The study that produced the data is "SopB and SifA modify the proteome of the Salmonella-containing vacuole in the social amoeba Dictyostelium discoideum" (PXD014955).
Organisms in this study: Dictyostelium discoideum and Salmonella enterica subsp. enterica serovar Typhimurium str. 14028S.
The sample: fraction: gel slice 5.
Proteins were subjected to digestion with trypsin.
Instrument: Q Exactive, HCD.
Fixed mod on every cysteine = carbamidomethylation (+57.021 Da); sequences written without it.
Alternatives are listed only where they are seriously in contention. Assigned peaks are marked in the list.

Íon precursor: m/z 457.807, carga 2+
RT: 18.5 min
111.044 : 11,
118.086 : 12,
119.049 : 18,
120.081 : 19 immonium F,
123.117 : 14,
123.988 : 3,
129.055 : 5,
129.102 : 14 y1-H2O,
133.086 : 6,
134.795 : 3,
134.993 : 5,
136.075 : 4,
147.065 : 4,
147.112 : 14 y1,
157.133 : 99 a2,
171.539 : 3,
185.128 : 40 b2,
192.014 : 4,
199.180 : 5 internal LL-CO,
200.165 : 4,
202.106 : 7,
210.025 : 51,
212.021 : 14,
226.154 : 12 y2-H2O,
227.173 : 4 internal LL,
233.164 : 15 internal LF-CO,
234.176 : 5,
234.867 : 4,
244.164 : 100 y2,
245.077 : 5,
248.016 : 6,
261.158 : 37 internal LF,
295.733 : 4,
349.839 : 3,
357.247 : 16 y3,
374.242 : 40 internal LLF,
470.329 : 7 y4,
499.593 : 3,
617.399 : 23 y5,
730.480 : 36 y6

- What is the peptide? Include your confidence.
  {"ALLFLLPK": "99%"}

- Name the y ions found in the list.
  y1, y2, y3, y4, y5 and y6.

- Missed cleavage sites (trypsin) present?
  It has none.

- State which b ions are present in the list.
  b2.